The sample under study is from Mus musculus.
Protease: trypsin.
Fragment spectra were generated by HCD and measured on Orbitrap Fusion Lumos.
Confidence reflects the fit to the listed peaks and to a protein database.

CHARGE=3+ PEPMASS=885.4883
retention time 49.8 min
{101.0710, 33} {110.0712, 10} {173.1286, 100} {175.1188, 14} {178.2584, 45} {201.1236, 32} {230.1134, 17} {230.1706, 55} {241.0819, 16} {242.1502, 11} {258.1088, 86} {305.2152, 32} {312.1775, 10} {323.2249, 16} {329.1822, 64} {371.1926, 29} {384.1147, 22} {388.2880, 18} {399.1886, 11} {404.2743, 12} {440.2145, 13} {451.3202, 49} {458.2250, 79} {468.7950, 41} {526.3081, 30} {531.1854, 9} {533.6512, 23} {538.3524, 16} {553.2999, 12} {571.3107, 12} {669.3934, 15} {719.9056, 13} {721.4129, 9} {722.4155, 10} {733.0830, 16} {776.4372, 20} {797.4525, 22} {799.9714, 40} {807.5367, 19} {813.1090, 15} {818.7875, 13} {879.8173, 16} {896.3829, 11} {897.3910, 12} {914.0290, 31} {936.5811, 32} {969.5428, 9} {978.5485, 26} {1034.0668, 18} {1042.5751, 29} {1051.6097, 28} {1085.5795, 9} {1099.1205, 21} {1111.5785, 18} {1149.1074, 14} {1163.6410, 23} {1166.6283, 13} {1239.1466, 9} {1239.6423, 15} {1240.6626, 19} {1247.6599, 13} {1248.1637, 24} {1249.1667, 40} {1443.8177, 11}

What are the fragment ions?
173.1286 -> a2; 258.1088 -> QE internal; 458.2250 -> b4; 329.1822 -> b3; 451.3202 -> y1; 468.7950 -> y5^2; 799.9714 -> y8^2; 101.0710 -> imm. Q; 936.5811 -> y5; 305.2152 -> cleaved tag; 201.1236 -> b2; 914.0290 -> y10^2; 526.3081 -> y6^2; 1042.5751 -> y12^2; 371.1926 -> IQE internal; 1051.6097 -> y6; 978.5485 -> y11^2; 1163.6410 -> y14^2; 1099.1205 -> y13^2; 807.5367 -> y4; 1034.0668 -> y12-NH3^2; 230.1134 -> QE-CO internal; 879.8173 -> precursor-NH3^3; 1166.6283 -> y7; 440.2145 -> b4-H2O; 818.7875 -> y15^3; 571.3107 -> b5; 553.2999 -> b5-H2O; 404.2743 -> y4^2; 242.1502 -> IQ internal; 969.5428 -> y11-H2O^2

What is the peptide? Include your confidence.
SIQEIQELDK(tmtpro)DDESLRK(tmtpro)
Match probability: 99%